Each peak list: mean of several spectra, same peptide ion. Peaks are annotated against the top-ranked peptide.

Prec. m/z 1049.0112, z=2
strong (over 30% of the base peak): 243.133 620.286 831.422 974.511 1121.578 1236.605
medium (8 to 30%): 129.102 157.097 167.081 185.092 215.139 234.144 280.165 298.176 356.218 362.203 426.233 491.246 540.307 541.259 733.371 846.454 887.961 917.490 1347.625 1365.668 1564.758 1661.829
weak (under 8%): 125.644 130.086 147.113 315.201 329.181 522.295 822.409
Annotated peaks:
147.11,y1 +K
234.14,y2 +S
362.20,y3 +Q
491.25,y4 +E
846.45,y7 +LLE
917.49,y8 +A
974.51,y9 +G
1121.58,y10 +F
1236.61,y11 +D
243.13,b2 +LE
356.22,b3 +L
129.10,y1-H2O
130.09,y1-NH3
822.41,y15-H3PO4^2
522.30,b5-H3PO4
1347.63,b12-NH3
215.14,a2
Peptide candidates: {"LELPS[Phospho]LQDFGALLEEQSK": "99%"}
Mods: phosphorylation on S5
Molecular formula: C90H146N21O34P
Monoisotopic mass: 2096.0079 Da
Protein: Pyruvate dehydrogenase E1 component (aceE, P0AFG8)
Location: 474-491
Taxon: Escherichia coli
Residues the ladder does not order: L1-E2, P4-Q7, L12-E14

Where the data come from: The sample originates from Escherichia coli. Note that fragmentation was by HCD.